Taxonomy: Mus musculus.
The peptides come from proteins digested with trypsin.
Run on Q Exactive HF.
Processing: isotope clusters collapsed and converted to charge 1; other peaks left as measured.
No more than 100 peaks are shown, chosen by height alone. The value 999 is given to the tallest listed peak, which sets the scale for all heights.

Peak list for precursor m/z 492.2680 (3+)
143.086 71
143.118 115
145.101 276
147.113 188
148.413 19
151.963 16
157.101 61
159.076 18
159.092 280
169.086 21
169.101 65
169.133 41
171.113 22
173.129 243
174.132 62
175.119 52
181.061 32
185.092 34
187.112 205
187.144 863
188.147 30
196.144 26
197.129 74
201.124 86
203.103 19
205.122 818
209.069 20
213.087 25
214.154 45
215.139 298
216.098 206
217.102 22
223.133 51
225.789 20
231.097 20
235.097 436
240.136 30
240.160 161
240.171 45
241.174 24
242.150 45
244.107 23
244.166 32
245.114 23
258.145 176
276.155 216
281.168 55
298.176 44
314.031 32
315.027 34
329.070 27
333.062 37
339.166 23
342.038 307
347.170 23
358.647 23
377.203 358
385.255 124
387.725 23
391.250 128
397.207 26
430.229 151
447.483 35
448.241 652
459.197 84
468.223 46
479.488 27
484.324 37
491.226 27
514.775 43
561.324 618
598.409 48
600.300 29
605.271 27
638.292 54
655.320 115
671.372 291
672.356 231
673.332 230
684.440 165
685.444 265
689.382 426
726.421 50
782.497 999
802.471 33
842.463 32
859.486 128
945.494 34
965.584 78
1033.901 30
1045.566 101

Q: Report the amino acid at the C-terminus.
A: The residue is lysine (K).

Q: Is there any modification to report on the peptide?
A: No, none.

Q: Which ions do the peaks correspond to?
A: 147.113 (y1) | 276.155 (y2) | 377.203 (y3) | 448.241 (y4) | 561.324 (y5) | 281.168 (y5 2+) | 689.382 (y6) | 802.471 (y7) | 859.486 (y8) | 1045.566 (y9) | 215.139 (b2) | 430.229 (b4) | 673.332 (b6) | 258.145 (y2-H2O) | 671.372 (y6-H2O) | 672.356 (y6-NH3) | 842.463 (y8-NH3) | 514.775 (y9-NH3 2+) | 197.129 (b2-H2O) | 655.320 (b6-H2O) | 187.144 (a2) | 143.118 (int(GL-CO)) | 171.113 (int(GL)) | 173.129 (int(LS-CO)) | 201.124 (int(LS)) | 203.103 (int(TE-CO)) | 213.087 (int(TE-H2O)) | 214.154 (int(LQ-CO)) | 216.098 (int(SQ)) | 231.097 (int(TE)) | 242.150 (int(LQ)) | 244.107 (int(WG)) | 459.197 (int(SQWG)) | 159.092 (W immonium) | 174.132 (int(LS-CO) isotope) | 188.147 (a2 isotope) | 217.102 (int(SQ) isotope)

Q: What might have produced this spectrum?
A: {"TLSQWGLQIATEK": "99%"}

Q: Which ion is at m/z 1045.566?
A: Peak at m/z 1045.566, assigned y9: the last 9 residues (WGLQIATEK), charge 1+.